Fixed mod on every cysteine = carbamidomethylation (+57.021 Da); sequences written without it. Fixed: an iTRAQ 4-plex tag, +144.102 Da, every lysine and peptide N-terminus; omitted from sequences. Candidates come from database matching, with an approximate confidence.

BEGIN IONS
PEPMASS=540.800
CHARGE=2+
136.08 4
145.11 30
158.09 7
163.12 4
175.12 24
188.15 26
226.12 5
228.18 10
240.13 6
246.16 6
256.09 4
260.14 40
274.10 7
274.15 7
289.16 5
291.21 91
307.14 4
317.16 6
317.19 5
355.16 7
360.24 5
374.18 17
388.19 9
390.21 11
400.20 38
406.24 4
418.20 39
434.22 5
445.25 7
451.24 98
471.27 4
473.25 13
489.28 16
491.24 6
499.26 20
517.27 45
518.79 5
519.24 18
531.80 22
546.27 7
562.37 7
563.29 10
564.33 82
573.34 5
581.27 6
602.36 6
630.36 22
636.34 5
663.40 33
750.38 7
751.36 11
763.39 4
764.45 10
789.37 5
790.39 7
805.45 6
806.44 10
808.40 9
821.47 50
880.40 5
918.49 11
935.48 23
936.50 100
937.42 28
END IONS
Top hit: DGTVLCK
Confidence in the match: secure
Modifications: only the fixed ones
Chemical formula: C40[13C]6H81N11[15N]2O14S
Bond coverage: 6 of 6
Stretches of unproven order: none
Identified fragments:
y1 +K: 291.21
y2 +C: 451.24
y3 +L: 564.33
y4 +V: 663.40
y5 +T: 764.45
y6 +G: 821.47
b1 +D: 260.14
b2 +G: 317.16
b3 +T: 418.20
b4 +V: 517.27
b5 +L: 630.36
b6 +C: 790.39
y2-NH3: 434.22
b3-H2O: 400.20
b4-H2O: 499.26
a2: 289.16
a3: 390.21
a4: 489.28
a5: 602.36
parent-H2O++: 531.80
tag ion: 145.11

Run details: Sample: Mus musculus. Experimental condition: material: sperm; itraq mix: Cmtm4 knockout and wild type. Protease used: trypsin. Instrument used: Q Exactive.